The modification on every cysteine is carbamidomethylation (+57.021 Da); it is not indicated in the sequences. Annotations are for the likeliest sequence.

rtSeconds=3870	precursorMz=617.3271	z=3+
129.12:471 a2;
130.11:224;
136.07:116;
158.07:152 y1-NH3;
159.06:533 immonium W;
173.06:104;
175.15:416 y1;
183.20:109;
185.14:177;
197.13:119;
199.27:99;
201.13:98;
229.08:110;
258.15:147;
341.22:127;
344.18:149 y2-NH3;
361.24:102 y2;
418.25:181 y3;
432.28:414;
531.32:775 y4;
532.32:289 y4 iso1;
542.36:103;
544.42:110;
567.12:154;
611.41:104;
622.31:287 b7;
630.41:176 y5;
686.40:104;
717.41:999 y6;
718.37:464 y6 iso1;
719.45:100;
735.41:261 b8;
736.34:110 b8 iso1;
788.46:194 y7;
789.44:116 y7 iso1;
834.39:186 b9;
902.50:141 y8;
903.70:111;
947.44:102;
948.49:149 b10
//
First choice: GVDHGGVIVNNASVLGWR (0.99)
Modifications: none | Chemical formula: C81H128N26O24 | Precursor mass error: -0.0 ppm | Explained intensity: 69% | Backbone bonds with an ion: 11 of 17 | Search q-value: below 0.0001 | From protein: Short-chain dehydrogenase/reductase SDR (MSMEI_5851, I7GFZ0) | Species: Mycolicibacterium smegmatis

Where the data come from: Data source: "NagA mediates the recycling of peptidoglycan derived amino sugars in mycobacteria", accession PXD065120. Organism of origin: Mycolicibacterium smegmatis. Experimental condition: material: whole cells; medium: Middlebrook 7H9; time: mid-exponential phase (OD600 0.8); genotype: nagA deletion mutant. Peptides were produced with trypsin as the protease. Instrument of acquisition: Orbitrap Fusion. Low-resolution MS/MS; allow 0.5 m/z on fragment masses.